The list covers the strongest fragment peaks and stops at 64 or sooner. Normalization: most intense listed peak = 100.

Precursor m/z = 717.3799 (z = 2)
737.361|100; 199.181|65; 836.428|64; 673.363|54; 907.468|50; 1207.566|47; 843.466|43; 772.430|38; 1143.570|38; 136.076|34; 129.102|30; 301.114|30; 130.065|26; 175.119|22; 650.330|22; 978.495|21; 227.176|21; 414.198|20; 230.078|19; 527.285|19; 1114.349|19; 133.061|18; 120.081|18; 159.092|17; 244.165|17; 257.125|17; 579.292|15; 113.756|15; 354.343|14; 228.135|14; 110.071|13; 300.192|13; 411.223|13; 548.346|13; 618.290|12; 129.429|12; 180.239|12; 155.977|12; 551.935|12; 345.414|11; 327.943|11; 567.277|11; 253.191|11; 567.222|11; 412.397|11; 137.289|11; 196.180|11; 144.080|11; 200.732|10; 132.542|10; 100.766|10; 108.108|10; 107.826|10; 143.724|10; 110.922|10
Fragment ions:
y1 175.119
a2 199.181
b2 227.176
internal NAA 257.125
internal DNA 301.114
internal IDNA 414.198
b5 527.285
y5 579.292
y6 650.330
y7-CH4SO 673.363
y7 737.361
y8-CH4SO 772.430
y8 836.428
y9-CH4SO 843.466
y9 907.468
y10 978.495
y12-CH4SO 1143.570
y12 1207.566
Top candidate: IIDNAAVSAASM(+15.99)VR (90%)
Modifications: oxidation on M12; Calculated mass: 1432.7344 Da; Matched intensity: 57%; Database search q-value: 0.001; Organism: Mycobacterium tuberculosis; Neutral mass: 1432.745 Da

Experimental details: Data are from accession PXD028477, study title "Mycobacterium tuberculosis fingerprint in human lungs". Species in the dataset: Homo sapiens and Mycobacterium tuberculosis H37Rv. EBC lyophilised; 35 µg protein in 5% SDS, TCEP/chloroacetamide, S-Trap trypsin digestion; nanoLC C18 50 cm, 60 min gradient, Q Exactive HF-X DDA top12 HCD; Mascot search against human and M. tuberculosis H37Rv. Conditions of this sample: material: exhaled breath condensate; extract: total protein, trypsin digest. Enzyme: trypsin. Acquisition instrument: Q Exactive HF-X.